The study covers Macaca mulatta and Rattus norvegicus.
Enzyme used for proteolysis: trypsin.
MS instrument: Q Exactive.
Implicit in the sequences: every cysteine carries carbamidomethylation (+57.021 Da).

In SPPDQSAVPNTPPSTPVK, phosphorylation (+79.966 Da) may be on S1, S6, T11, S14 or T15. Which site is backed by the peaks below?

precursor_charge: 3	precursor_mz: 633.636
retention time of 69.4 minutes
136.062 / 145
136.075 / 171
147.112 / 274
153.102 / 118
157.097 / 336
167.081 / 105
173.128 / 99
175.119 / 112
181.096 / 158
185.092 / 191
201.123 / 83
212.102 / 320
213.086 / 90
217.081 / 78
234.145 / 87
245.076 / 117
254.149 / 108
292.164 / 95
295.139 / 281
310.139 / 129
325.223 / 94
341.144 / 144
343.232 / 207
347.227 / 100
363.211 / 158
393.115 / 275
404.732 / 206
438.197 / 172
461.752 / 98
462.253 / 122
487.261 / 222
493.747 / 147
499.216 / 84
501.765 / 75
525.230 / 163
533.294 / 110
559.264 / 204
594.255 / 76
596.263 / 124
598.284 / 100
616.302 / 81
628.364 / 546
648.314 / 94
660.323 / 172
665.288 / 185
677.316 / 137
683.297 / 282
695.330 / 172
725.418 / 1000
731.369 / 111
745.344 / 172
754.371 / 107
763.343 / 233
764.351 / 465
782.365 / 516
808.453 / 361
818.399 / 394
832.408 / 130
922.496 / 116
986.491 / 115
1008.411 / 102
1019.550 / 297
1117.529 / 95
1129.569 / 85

The site is T11: SPPDQSAVPNT[Phospho]PPSTPVK. A modification at T11 accounts for y7 2+ at 363.211, y6 at 628.364 and y7 at 725.418, whereas one at S14 does not. Localization to T11 is in line with y7 2+ at 363.211, y6 at 628.364 and y7 at 725.418; localization to T15 is not. The modification must be on T11, not on S6, to fit y10 2+ at 559.264, b7 at 683.297 and b8 at 782.365.

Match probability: 0.99
Labelled peaks:
y1	147.112
y3	343.232
y6	628.364
y7	725.418
y7 2+	363.211
y10	1117.529
y10 2+	559.264
b2	185.092
b5	525.230
b7	683.297
b8	782.365
y3-H2O	325.223
y8-H3PO4	808.453
y8-H3PO4 2+	404.732
y9-H3PO4	922.496
y9-H3PO4 2+	461.752
y10-H3PO4	1019.550
b2-H2O	167.081
b6-H2O	594.255
b7-H2O	665.288
b8-H2O	764.351
a2	157.097
a3	254.149
a8	754.371
int(PN)	212.102
int(PD)	213.086
int(PPD)	310.139
int(PDQ)	341.144
int(PNT[Phospho])	393.115
int(PPDQ)	438.197
int(PDQSA)	499.216
int(PPDQSA)	596.263
int(PDQSAV)	598.284